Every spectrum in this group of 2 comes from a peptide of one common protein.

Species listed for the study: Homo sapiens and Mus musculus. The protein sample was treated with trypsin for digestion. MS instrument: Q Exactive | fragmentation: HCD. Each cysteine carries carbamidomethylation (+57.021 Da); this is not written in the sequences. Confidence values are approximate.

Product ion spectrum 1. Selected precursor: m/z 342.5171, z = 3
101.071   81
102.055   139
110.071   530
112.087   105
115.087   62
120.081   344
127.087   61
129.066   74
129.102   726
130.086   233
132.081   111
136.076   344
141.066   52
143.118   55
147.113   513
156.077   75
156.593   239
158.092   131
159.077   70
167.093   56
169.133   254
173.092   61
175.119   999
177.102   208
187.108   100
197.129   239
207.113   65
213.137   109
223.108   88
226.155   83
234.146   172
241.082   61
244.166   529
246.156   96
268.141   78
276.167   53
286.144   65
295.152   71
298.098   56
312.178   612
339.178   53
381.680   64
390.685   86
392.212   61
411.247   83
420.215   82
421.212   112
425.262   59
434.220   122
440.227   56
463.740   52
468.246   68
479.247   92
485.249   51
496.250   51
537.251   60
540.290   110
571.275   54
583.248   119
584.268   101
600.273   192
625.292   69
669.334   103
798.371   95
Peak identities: y1+ +R 175.119 | y2+ +H 312.178 | y2++ 156.593 | y3+ +V 411.247 | y4+ +E 540.290 | y5+ +E 669.334 | y6+ +E 798.371 | y7++ +K 463.740 | y1-NH3+ 158.092 | y2-NH3+ 295.152 | y6-H2O++ 390.685 | b4-H2O+ 468.246 | E immonium 102.055 | H immonium 110.071 | R-NH3 immonium 112.087
Peptide: VKEEEVHR (99%)

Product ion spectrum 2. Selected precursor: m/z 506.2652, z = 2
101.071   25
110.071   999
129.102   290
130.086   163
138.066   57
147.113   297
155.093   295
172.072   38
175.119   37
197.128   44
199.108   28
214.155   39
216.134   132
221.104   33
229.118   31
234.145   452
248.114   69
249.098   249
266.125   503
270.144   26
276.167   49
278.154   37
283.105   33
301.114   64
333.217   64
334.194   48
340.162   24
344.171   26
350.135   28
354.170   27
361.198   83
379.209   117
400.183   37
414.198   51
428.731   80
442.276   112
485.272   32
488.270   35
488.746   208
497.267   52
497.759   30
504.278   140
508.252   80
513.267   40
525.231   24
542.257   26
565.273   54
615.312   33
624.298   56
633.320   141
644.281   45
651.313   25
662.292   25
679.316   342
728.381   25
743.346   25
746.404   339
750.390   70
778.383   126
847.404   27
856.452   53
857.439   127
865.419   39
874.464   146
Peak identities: y1+ +K 147.113 | y2+ +S 234.145 | y3+ +V 333.217 | y5+ +GN 504.278 | y6+ +E 633.320 | y7+ +I 746.404 | y8+ +Q 874.464 | b2+ +HQ 266.125 | b3+ +I 379.209 | b4+ +E 508.252 | b5+ +G 565.273 | b6+ +N 679.316 | b6++ 340.162 | b7+ +V 778.383 | b8+ +S 865.419 | y1-H2O+ 129.102 | y1-NH3+ 130.086 | y2-H2O+ 216.134 | y6-H2O+ 615.312 | y8-H2O+ 856.452 | y8-NH3+ 857.439 | y8-H2O++ 428.731 | b2-H2O+ 248.114 | b2-NH3+ 249.098 | b3-H2O+ 361.198 | b6-NH3+ 662.292 | b8-H2O+ 847.404 | a7+ 750.390 | int. GN 172.072 | int. EGN-H2O 283.105 | int. EGN 301.114 | int. EGNV 400.183 | int. IEGN 414.198 | Q immonium 101.071 | H immonium 110.071
Peptide: HQIEGNVSK (99%)

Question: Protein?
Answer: Golgin subfamily B member 1 (GOLGB1, Q14789, Homo sapiens).